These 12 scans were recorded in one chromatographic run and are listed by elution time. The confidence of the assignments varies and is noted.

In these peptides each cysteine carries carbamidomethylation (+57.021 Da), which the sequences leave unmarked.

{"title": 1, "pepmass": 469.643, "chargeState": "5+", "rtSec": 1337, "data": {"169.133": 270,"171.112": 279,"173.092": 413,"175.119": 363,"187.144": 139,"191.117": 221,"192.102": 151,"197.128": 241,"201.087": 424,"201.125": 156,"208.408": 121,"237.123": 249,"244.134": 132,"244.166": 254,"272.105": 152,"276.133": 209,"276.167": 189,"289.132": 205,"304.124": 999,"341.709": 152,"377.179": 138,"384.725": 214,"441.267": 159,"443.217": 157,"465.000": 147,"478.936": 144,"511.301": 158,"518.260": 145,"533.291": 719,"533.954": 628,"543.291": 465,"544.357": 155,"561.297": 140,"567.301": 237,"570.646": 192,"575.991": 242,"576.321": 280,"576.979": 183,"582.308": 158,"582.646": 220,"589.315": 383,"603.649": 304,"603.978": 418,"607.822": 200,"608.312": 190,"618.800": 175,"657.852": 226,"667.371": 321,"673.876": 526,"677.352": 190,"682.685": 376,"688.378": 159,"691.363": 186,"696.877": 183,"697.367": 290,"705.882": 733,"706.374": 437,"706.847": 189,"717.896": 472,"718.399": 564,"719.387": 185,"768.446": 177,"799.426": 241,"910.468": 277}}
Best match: VAEAFQCKPVEGM[Oxidation]LSHQLKR - fairly high
Bonds covered: 9 of 19
Identified fragments:
- b2+, 171.112
- y1+, 175.119
- y6++, 384.725
- y7++, 441.267
- y9-CH4SO++, 511.301
- b5+, 518.260
- y9++, 543.291
- y4+, 544.357
- y10++, 607.822
- y12-CH4SO++, 673.876
- y12-H2O++, 696.877
- y12-NH3++, 697.367
- y12++, 705.882
- y6+, 768.446

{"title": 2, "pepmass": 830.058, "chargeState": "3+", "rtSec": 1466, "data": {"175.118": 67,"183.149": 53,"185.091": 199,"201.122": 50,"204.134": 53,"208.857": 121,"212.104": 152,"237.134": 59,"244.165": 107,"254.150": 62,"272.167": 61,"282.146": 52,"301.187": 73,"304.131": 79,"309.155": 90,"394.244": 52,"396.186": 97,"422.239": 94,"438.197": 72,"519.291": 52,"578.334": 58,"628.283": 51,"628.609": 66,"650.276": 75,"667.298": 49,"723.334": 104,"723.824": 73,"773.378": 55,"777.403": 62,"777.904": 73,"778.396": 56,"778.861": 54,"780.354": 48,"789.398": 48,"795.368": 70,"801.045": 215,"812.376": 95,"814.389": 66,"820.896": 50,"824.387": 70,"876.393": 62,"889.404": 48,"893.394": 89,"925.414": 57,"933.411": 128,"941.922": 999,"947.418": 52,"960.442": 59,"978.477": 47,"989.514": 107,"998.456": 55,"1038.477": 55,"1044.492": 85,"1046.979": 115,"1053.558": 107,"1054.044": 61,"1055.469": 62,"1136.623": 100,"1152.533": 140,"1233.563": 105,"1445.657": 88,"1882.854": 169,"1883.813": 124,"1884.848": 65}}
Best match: SPPNPLPPDQPDSNQDEKRDEL - fairly high
Bonds covered: 10 of 21
Identified fragments:
- b2+, 185.091
- int(PN), 212.104
- a3+, 254.150
- b3+, 282.146
- int(PPN), 309.155
- b4+, 396.186
- int(PNPL), 422.239
- int(PPDQ), 438.197
- int(PPNPL), 519.291
- int(PPDQPD), 650.276
- y12++, 723.334
- y6+, 789.398
- y21+++, 801.045
- precursor-NH3+++, 824.387
- y15++, 893.394
- y16-NH3++, 933.411
- y16++, 941.922
- y17++, 998.456
- y18-NH3++, 1038.477
- y18++, 1046.979
- y20++, 1152.533
- y10+, 1233.563
- y12+, 1445.657
- y16+, 1882.854

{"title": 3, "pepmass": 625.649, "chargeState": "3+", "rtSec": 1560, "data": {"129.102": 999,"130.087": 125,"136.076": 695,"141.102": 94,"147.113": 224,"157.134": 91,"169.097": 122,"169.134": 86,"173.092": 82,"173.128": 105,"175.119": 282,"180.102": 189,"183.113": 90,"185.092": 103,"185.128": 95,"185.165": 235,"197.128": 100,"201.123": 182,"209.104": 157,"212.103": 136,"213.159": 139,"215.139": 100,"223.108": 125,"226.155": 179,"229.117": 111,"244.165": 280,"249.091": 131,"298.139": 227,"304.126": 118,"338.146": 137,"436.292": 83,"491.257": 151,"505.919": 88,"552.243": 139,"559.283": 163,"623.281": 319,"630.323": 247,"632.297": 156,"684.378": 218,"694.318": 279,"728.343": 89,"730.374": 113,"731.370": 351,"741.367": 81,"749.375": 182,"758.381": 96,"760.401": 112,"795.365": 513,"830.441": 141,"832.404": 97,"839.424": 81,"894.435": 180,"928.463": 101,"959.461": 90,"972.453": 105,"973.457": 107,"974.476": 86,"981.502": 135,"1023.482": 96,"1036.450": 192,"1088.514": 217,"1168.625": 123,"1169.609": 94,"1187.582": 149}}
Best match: TM[Oxidation]KPPIPAEVTAATM[Oxidation]ER - high
Bonds covered: 9 of 16
Identified fragments:
- y1+, 175.119
- b2-CH4SO+, 185.092
- b2+, 249.091
- int(PAE), 298.139
- int(KPPI), 436.292
- b9++, 491.257
- y4+, 552.243
- y5-CH4SO+, 559.283
- y5+, 623.281
- y6-CH4SO+, 630.323
- b6+, 684.378
- y6+, 694.318
- y7-CH4SO+, 731.370
- y14-NH3++, 741.367
- y7+, 795.365
- y8-CH4SO+, 830.441
- y8+, 894.435
- b9+, 981.502
- y9+, 1023.482

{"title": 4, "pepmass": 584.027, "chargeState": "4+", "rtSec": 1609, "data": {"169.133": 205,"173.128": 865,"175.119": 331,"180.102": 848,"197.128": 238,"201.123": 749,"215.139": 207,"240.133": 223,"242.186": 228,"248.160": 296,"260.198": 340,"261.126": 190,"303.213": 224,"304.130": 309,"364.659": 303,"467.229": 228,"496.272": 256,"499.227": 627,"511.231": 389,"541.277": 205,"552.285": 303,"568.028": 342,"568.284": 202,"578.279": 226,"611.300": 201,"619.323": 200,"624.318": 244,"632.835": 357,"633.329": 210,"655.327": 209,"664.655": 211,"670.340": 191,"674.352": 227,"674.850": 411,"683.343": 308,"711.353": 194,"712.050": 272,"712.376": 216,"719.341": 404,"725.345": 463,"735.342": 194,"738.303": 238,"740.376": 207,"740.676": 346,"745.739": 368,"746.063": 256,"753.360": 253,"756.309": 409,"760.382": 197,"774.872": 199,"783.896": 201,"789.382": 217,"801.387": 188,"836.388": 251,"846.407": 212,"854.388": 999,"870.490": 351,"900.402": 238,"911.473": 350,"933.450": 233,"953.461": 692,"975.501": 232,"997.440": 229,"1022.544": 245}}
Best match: IM[Oxidation]EETM[Oxidation]KEVEKVENDFTTK - high
Bonds covered: 11 of 18
Identified fragments:
- b2-CH4SO+, 197.128
- y4-NH3++, 240.133
- y2+, 248.160
- b2+, 261.126
- y4+, 496.272
- y9++, 541.277
- precursor-CH4SO++++, 568.028
- precursor-CH4SO++++ iso1, 568.284
- y5+, 611.300
- y11++, 655.327
- y12-NH3++, 711.353
- y6+, 725.345
- y18+++, 740.676
- y13++, 783.896
- y7-H2O+, 836.388
- y7+, 854.388
- y8+, 953.461

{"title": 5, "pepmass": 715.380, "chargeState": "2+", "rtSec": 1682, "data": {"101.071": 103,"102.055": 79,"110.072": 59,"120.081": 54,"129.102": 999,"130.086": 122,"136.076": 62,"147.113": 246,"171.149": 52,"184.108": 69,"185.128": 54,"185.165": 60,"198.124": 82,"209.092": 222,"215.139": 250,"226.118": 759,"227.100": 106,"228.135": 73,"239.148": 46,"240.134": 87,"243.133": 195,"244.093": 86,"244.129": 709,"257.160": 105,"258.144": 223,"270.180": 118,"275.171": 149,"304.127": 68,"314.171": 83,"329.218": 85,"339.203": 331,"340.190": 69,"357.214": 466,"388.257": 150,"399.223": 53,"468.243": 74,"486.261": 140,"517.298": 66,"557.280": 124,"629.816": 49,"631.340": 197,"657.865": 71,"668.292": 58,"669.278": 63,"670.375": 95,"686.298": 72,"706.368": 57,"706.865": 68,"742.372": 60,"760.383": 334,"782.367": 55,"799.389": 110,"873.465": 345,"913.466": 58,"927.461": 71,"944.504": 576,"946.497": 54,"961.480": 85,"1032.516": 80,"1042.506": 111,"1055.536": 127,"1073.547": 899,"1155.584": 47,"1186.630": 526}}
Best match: DKIEALENELQK - high
Bonds covered: 11 of 11
Identified fragments:
- imm Q, 101.071
- imm E, 102.055
- y1-H2O+, 129.102
- y1-NH3+, 130.086
- y1+, 147.113
- int(AL), 185.128
- int(IE-CO), 215.139
- b2-H2O+, 226.118
- b2-NH3+, 227.100
- int(IE), 243.133
- int(EN), 244.093
- b2+, 244.129
- y2-H2O+, 257.160
- y2-NH3+, 258.144
- y2+, 275.171
- int(IEA), 314.171
- a3+, 329.218
- b3-H2O+, 339.203
- b3-NH3+, 340.190
- b3+, 357.214
- y3+, 388.257
- b4-H2O+, 468.243
- b4+, 486.261
- y4+, 517.298
- y5+, 631.340
- y11++, 657.865
- b6+, 670.375
- precursor-H2O++, 706.368
- precursor-NH3++, 706.865
- y6-H2O+, 742.372
- y6+, 760.383
- y7+, 873.465
- b8+, 913.466
- y8+, 944.504
- b9+, 1042.506
- y9-H2O+, 1055.536
- y9+, 1073.547
- b10+, 1155.584
- y10+, 1186.630

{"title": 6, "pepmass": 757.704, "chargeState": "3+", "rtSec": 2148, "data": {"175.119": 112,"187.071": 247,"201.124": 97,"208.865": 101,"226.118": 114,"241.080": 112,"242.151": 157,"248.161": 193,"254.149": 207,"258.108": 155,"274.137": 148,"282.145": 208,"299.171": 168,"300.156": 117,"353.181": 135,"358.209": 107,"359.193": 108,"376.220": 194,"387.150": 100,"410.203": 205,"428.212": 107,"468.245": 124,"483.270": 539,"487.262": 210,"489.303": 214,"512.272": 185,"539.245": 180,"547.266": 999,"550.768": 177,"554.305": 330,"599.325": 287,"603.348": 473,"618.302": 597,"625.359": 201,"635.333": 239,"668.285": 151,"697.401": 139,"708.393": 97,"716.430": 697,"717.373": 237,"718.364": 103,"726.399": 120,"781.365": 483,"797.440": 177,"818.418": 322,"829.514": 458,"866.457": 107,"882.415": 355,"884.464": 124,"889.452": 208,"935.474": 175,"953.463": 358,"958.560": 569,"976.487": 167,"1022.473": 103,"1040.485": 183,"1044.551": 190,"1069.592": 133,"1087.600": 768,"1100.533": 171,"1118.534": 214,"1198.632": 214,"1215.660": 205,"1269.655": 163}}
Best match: LPDSVLTASSM[Oxidation]LSATYAPGM[Oxidation]AR - low; alternatively IPDSVLTASSM[Oxidation]LSATYAPGM[Oxidation]AR - low
Identified fragments, taking the likeliest candidate:
- y1+, 175.119
- int(APG), 226.118
- y5++, 274.137
- y5-CH4SO+, 483.270
- b5+, 512.272
- y5+, 547.266
- y6-CH4SO+, 554.305
- y6+, 618.302
- b6+, 625.359
- b7-H2O+, 708.393
- y7-CH4SO+, 717.373
- b7+, 726.399
- y7+, 781.365
- b8+, 797.440
- y8-CH4SO+, 818.418
- b9-H2O+, 866.457
- y8+, 882.415
- b9+, 884.464
- y9-CH4SO+, 889.452
- y10-CH4SO+, 976.487
- y10-H2O+, 1022.473
- y10+, 1040.485
- b11-H2O+, 1100.533
- b11+, 1118.534

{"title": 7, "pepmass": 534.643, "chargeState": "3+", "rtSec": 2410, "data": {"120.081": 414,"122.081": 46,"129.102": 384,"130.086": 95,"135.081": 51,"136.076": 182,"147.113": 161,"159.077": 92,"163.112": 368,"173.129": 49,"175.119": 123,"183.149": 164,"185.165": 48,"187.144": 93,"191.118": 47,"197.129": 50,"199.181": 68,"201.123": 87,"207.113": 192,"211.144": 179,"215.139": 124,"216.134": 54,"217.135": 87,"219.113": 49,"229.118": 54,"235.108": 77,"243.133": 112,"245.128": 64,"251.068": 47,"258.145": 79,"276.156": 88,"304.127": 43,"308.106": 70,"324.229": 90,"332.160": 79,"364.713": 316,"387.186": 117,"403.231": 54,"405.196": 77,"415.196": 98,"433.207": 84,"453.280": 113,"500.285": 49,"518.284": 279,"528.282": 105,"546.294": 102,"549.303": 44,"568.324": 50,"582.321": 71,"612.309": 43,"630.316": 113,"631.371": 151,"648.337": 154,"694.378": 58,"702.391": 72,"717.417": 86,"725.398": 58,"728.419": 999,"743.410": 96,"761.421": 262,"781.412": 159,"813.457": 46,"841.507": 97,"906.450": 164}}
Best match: SKPFSTIIPLLEEK - high
Bonds covered: 9 of 13
Identified fragments:
- imm F, 120.081
- y1-H2O+, 129.102
- y1-NH3+, 130.086
- y1+, 147.113
- int(IP-CO), 183.149
- int(TI-CO), 187.144
- int(TI-H2O), 197.129
- int(FS-CO), 207.113
- int(IP), 211.144
- int(TI), 215.139
- b2+, 216.134
- int(PF-CO), 217.135
- int(FS), 235.108
- int(LE), 243.133
- int(PF), 245.128
- y2-H2O+, 258.145
- y2+, 276.156
- int(IIP), 324.229
- int(PFS), 332.160
- y6++, 364.713
- y3-H2O+, 387.186
- y3+, 405.196
- int(PFST), 433.207
- y4+, 518.284
- int(PFSTI), 546.294
- b6-H2O+, 630.316
- y5+, 631.371
- b6+, 648.337
- y6+, 728.419
- b7-H2O+, 743.410
- b7+, 761.421
- y7+, 841.507

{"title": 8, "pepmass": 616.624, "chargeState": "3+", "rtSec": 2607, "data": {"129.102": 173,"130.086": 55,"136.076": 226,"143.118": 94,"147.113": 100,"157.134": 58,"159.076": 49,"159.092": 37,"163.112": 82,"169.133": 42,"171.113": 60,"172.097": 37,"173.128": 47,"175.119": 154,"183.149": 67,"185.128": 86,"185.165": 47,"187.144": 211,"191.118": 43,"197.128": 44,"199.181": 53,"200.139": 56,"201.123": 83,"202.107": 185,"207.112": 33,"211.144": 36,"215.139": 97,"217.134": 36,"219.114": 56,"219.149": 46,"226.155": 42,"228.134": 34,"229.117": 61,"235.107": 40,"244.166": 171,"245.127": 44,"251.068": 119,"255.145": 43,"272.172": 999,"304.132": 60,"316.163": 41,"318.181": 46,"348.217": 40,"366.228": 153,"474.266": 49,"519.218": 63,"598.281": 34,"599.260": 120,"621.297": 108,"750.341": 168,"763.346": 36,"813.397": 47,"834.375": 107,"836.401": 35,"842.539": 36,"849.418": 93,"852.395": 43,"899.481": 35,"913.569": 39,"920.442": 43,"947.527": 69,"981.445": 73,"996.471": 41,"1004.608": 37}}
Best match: YGTGGTPFAFVEFSDPR - fairly high
Bonds covered: 6 of 16
Identified fragments:
- imm Y, 136.076
- y1+, 175.119
- y2-NH3+, 255.145
- y2+, 272.172
- b3-H2O+, 304.132
- int(PFA), 316.163
- int(AFV), 318.181
- b6-H2O+, 519.218
- y5+, 621.297
- y6+, 750.341
- b8-H2O+, 763.346
- b9-H2O+, 834.375
- y7+, 849.418
- b9+, 852.395
- b10-H2O+, 981.445
- y8+, 996.471

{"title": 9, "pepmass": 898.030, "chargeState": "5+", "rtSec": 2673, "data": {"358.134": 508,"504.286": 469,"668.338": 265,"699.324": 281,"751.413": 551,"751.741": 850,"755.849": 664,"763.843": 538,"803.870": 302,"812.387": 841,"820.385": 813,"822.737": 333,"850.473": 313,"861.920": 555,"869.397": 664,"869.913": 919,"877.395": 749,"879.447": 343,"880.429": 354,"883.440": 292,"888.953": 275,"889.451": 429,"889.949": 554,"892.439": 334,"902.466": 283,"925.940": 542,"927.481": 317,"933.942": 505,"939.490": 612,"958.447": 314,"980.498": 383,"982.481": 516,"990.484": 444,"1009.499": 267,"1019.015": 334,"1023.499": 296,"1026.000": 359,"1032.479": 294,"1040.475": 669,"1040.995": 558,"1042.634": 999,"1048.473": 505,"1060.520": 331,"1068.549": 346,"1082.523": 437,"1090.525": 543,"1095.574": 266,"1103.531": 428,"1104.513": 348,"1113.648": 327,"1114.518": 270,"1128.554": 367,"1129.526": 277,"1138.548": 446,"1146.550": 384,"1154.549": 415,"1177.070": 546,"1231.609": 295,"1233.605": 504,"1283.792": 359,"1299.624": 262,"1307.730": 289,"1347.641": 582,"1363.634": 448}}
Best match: DVTSHKPQM[Oxidation]DELELVNQDVQEALIFENPHTEYTMEALR - low; alternatively DVTSHKPQMDELELVNQDVQEALIFENPHTEYTM[Oxidation]EALR - very low
Identified fragments, taking the likeliest candidate:
- int(NQD), 358.134
- b6+, 668.338
- b12++, 699.324
- b13++, 763.843
- b14++, 820.385
- y14++, 869.397
- b15++, 869.913
- y7+, 883.440
- y15++, 925.940
- y16++, 982.481
- y17-NH3++, 1009.499
- b9+, 1040.475
- b18++, 1048.473
- y18++, 1082.523
- y19++, 1146.550
- y11+, 1347.641

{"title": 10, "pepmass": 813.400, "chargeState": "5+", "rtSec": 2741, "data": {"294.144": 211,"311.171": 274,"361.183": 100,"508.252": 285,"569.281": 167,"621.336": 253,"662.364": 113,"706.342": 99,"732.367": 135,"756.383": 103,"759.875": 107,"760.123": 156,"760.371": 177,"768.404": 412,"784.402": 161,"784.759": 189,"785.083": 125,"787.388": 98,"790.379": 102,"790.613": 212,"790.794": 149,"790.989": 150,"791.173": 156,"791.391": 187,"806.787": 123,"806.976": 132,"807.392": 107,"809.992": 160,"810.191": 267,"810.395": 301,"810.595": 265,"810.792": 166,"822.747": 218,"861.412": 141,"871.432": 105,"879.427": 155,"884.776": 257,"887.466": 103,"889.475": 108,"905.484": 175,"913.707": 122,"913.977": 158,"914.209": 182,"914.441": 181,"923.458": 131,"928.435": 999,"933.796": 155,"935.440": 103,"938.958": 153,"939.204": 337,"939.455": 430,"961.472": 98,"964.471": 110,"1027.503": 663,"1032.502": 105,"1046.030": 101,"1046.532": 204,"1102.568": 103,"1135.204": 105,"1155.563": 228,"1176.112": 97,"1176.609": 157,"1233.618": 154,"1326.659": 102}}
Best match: NPVTHLKDPDM[Oxidation]FWDFITLRPETTHQVCFLFADR - high
Bonds covered: 17 of 32
Identified fragments:
- b3-NH3+, 294.144
- b3+, 311.171
- y3+, 361.183
- y4+, 508.252
- y9-H2O++, 569.281
- y5+, 621.336
- b6+, 662.364
- b12++, 706.342
- y6+, 768.404
- y19+++, 784.402
- b13-H2O++, 790.379
- precursor-NH3^5, 809.992
- precursor-NH3^5 iso1, 810.191
- precursor-NH3^5 iso2, 810.395
- precursor-NH3^5 iso3, 810.595
- y20+++, 822.747
- y21+++, 884.776
- b8-H2O+, 887.466
- b8+, 905.484
- y7+, 928.435
- y22+++, 933.796
- y15++, 938.958
- y8+, 1027.503
- y17++, 1046.030
- y17++ iso1, 1046.532
- y18++, 1102.568
- y9+, 1155.563
- y19++, 1176.112
- y19++ iso1, 1176.609
- y20++, 1233.618
- y21++, 1326.659

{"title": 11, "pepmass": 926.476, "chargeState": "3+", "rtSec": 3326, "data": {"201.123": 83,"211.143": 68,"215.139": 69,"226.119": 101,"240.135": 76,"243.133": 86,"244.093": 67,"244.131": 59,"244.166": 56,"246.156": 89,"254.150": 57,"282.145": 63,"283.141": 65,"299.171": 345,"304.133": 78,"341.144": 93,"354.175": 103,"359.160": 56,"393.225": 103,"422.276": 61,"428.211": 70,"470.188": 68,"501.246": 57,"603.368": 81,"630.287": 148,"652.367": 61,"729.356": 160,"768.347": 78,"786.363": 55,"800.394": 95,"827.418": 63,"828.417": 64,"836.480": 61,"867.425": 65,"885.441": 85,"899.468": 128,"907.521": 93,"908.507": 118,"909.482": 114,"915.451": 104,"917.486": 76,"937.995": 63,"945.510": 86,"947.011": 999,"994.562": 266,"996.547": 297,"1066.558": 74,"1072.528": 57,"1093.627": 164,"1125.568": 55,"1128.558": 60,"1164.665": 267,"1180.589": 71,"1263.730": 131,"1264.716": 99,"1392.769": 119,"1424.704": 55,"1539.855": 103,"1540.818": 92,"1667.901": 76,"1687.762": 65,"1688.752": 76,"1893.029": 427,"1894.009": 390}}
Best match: NAIEDGSVVPGAGAFEVAVSAALTEFKK - fairly high
Bonds covered: 15 of 27
Identified fragments:
- int(LT), 215.139
- int(PGA), 226.119
- int(IE), 243.133
- int(GSV), 244.131
- int(VPG), 254.150
- b3-NH3+, 282.145
- int(PGAG), 283.141
- b3+, 299.171
- int(PGAGA), 354.175
- y3+, 422.276
- b4+, 428.211
- int(PGAGAF), 501.246
- y5+, 652.367
- b8-H2O+, 768.347
- b8+, 786.363
- y7+, 836.480
- b9-H2O+, 867.425
- b9+, 885.441
- y8+, 907.521
- y19-H2O++, 937.995
- y19++, 947.011
- y9+, 994.562
- y20++, 996.547
- y10+, 1093.627
- y11+, 1164.665
- y12+, 1263.730
- y13+, 1392.769
- y14+, 1539.855
- y16+, 1667.901
- y19+, 1893.029

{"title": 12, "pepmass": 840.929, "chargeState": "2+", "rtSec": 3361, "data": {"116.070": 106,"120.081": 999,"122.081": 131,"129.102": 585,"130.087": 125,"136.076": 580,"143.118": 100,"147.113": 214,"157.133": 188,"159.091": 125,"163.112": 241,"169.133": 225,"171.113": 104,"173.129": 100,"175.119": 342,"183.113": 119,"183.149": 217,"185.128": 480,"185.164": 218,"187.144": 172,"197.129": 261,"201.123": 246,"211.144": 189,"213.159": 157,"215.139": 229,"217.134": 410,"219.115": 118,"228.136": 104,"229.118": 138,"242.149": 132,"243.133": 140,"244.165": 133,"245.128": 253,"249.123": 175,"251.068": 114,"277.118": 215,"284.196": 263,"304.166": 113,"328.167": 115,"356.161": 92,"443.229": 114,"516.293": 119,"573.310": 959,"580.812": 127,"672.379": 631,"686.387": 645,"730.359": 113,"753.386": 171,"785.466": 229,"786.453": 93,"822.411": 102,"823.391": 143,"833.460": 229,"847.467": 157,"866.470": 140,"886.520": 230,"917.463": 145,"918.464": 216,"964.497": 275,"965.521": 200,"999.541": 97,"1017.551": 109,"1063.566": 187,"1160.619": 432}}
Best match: EFPFPVMFPPFTPK - high
Bonds covered: 8 of 13
Identified fragments:
- imm F, 120.081
- y1-H2O+, 129.102
- y1-NH3+, 130.087
- y1+, 147.113
- y2+, 244.165
- a2+, 249.123
- b2+, 277.118
- int(PVM), 328.167
- b3-H2O+, 356.161
- int(PPFT), 443.229
- y10++, 580.812
- y6+, 686.387
- y7+, 833.460
- y8+, 964.497
- y9+, 1063.566
- y10+, 1160.619

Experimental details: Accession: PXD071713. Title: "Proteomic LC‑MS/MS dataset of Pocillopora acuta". The sample was sourced from Pocillopora acuta. Sample details: material: whole larvae (pool of 10); time: stage 4 settler. The sample was digested using trypsin. Acquisition: HCD on Q Exactive HF.